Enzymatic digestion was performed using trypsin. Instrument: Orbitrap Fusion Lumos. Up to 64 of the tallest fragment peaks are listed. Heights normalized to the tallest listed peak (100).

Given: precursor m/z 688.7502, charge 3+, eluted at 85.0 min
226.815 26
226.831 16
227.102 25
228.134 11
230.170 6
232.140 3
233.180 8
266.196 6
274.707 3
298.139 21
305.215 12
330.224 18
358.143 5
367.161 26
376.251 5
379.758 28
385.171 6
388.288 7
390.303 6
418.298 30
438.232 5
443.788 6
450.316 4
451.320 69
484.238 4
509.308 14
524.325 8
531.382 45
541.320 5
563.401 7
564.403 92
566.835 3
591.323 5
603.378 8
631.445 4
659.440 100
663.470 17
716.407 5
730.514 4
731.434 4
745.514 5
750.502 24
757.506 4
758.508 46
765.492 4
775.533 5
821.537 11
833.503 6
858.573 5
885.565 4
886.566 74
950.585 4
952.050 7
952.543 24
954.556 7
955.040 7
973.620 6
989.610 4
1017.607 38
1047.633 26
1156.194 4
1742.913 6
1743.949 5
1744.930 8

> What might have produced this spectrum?
[TMTpro]-LLQVQMPEASVLK[TMTpro]
Probability: 99%

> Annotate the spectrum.
227.102: int. PE
228.134: int. QV
298.139: int. PEA
305.215: whole tag
358.143: int. MPE
385.171: int. PEAS
390.303: a(1)
418.298: b(1)
451.320: y(1)
484.238: int. PEASV
524.325: y(7)^2+
531.382: b(2)
564.403: y(2)
631.445: a(3)
659.440: b(3)
663.470: y(3)
730.514: a(4)
750.502: y(4)
758.508: b(4)
821.537: y(5)
858.573: a(5)
886.566: b(5)
950.585: y(6)
989.610: a(6)
1017.607: b(6)
1047.633: y(7)